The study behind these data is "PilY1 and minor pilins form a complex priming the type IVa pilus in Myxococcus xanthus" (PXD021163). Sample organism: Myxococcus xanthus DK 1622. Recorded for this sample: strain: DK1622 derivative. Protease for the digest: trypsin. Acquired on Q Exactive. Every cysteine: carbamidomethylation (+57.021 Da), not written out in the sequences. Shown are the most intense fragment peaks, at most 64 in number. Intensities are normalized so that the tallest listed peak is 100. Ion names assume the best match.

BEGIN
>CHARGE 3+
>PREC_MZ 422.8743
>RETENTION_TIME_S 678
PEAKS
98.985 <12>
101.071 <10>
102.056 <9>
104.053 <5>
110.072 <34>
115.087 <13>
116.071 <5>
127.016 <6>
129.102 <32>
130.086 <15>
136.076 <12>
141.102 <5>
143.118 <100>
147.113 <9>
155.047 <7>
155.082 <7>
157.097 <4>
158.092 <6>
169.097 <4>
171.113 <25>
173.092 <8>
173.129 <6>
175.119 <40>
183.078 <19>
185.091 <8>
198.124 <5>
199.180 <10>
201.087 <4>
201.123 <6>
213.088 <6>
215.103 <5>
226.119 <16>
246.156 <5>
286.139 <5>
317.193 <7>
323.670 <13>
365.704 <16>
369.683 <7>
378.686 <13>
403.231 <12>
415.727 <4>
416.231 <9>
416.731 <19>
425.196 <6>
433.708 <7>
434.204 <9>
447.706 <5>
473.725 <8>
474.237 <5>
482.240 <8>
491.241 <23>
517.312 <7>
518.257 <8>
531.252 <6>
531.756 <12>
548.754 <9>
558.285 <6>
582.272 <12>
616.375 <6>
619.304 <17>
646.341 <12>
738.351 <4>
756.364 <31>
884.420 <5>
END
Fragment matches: 175.119 = y1; 403.231 = y3; 518.257 = y4; 619.304 = y5; 756.364 = y6; 378.686 = y6^2; 884.420 = y7; 491.241 = y8^2; 548.754 = y9^2; 171.113 = b2; 286.139 = b3; 158.092 = y1-NH3; 738.351 = y6-H2O; 369.683 = y6-H2O^2; 433.708 = y7-H2O^2; 434.204 = y7-NH3^2; 143.118 = a2; 185.091 = int DP-CO; 198.124 = int PQ-CO; 213.088 = int DP; 215.103 = int VD; 226.119 = int PQ; 101.071 = imm. Q; 102.056 = imm. E; 110.072 = imm. H
Top hit: AVDPQHTDVER 99%
Intensity explained: 54%
Protein match: DUF1330 domain-containing protein (MXAN_3567, Q1D6G6)
Protein positions: 2-12
Species: Myxococcus xanthus